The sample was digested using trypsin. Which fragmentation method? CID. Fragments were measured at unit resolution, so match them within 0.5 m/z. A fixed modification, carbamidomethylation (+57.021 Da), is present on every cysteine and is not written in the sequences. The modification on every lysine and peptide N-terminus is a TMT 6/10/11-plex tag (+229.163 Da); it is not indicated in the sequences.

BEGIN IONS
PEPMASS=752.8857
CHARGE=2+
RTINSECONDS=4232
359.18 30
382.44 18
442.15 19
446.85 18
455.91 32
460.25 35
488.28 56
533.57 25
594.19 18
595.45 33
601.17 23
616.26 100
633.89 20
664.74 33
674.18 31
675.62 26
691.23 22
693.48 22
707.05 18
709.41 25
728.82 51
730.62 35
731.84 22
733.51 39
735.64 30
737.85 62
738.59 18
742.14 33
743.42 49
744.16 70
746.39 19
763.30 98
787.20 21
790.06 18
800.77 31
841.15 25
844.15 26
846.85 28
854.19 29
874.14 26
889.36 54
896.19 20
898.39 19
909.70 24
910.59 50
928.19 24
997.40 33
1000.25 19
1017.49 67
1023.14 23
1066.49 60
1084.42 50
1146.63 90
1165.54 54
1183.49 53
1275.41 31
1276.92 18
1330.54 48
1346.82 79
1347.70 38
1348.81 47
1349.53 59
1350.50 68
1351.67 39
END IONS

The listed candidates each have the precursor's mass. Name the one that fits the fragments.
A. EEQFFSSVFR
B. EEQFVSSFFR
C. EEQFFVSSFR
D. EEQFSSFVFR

EEQFFSSVFR, listed as A. Matching b and y ions: 14 for A, 10 for B, 12 for C and 11 for D.

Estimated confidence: very high
Ion assignments: 595.45 -> y5+; 742.14 -> y6+ +F; 889.36 -> y7+ +F; 1017.49 -> y8+ +Q; 1146.63 -> y9+ +E; 359.18 -> b1+ +E; 488.28 -> b2+ +E; 616.26 -> b3+ +Q; 763.30 -> b4+ +F; 997.40 -> b6+ +FS; 1084.42 -> b7+ +S; 1183.49 -> b8+ +V; 1330.54 -> b9+ +F; 746.39 -> b4-NH3+; 1066.49 -> b7-H2O+; 1165.54 -> b8-H2O+; 460.25 -> a2+; 744.16 -> precursor-H2O++